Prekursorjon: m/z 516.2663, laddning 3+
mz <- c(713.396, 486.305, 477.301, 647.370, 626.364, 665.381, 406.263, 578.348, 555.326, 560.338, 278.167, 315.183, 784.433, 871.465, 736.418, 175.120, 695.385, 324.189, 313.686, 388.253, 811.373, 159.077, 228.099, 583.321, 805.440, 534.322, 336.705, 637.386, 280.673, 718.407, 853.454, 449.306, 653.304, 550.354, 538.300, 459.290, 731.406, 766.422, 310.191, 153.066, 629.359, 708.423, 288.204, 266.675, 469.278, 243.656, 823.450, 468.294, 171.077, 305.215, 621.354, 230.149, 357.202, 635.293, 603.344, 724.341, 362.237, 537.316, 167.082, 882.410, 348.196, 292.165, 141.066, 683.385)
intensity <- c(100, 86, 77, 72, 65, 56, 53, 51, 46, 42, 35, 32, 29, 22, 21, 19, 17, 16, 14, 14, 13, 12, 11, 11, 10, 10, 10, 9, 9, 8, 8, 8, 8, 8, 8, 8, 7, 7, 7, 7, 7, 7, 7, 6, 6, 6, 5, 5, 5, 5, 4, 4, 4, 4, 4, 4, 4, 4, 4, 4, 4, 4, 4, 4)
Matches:
1) [TMTpro]-TATSASAS[Phospho]PTLR (confidence 0.99)
Modified residues: a TMTpro tag on the N-terminus and phosphorylation on S8; Elemental formula: C55[13C]7H109N16[15N]2O25P; Calculated monoisotopic mass: 1545.7724 Da; Share of listed intensity explained: 80%; Bonds covered: 10 of 11; Protein: Auxilin (Dnajc6, Q80TZ3); Location: 588-599; Species: Mus musculus; Measured neutral mass: 1545.777 Da
Annotation:
713.40,y7-H3PO4
486.31,y4
477.30,b2
647.37,b4-H2O
626.36,y6-H3PO4
665.38,b4
406.26,b1
578.35,b3
555.33,y5-H3PO4
560.34,b3-H2O
278.17,y5-H3PO4++
784.43,y8-H3PO4
871.47,y9-H3PO4
736.42,b5
175.12,y1
313.69,y6-H3PO4++
811.37,y7
159.08,int SA
805.44,b6-H2O
637.39,a4
718.41,b5-H2O
449.31,a2
653.30,y5
550.35,a3
459.29,b2-H2O
708.42,a5
288.20,y2
469.28,y4-NH3
243.66,y4++
823.45,b6
468.29,y4-H2O
305.22,intact tag
357.20,y7-H3PO4++
635.29,y5-H2O
724.34,y6
882.41,y8
141.07,int SA-H2O

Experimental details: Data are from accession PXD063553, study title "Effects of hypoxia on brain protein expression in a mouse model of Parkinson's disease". This sample is of Mus musculus origin. The study tests whether chronic continuous hypoxia (11% oxygen) prevents neurodegeneration in a mouse Parkinson's disease model made by intrastriatal injection of alpha-synuclein preformed fibrils, with alpha-synuclein monomer as the control. Substantia nigra proteomes and phosphoproteomes from four groups (monomer or fibril injection, each under normoxia or hypoxia) were quantified by TMTpro multiplexing. Digestion enzyme: trypsin. Fragmentation used: HCD.